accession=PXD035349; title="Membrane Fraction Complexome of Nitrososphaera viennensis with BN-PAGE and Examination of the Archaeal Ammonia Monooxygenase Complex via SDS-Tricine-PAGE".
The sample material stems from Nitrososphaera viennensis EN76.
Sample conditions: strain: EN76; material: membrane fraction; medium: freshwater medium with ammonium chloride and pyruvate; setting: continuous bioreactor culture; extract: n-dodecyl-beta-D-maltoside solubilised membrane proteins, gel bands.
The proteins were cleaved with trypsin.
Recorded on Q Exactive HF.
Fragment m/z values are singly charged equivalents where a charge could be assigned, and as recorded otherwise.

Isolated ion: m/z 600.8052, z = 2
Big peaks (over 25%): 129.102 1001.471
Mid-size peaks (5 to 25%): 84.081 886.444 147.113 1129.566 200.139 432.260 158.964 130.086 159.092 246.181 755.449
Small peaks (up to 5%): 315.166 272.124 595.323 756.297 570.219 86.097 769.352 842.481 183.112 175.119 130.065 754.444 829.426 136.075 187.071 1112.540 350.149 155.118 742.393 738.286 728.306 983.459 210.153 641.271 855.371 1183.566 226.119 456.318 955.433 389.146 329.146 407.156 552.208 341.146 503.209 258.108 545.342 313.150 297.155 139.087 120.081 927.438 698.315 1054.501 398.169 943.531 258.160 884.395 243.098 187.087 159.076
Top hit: AKDGSFYWVK
How sure: 99%
Molecular formula: C58H81N13O15 | Precursor mass error: -1.4 ppm | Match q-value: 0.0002 | Source protein: histidine kinase (NVIE_026350, A0A060HK76) | Precursor neutral mass: 1199.596 Da | Residues whose order the peaks leave open: none
Explained peaks: y1-18 = 129.102 | y8 = 1001.471 | imm K-17 = 84.081 | y7 = 886.444 | y1 = 147.113 | y9 = 1129.566 | b2 = 200.139 | y3 = 432.260 | y1-17 = 130.086 | imm W = 159.092 | y2 = 246.181 | b3 = 315.166 | y4 = 595.323 | b7 = 769.352 | b2-17 = 183.112 | y6 = 829.426 | imm Y = 136.075 | y9-17 = 1112.540 | internal YW = 350.149 | y5 = 742.393 | y8-18 = 983.459 | b8 = 955.433 | internal DGSF = 407.156 | b3-18 = 297.155 | imm F = 120.081 | a8 = 927.438 | b9 = 1054.501 | internal SFY = 398.169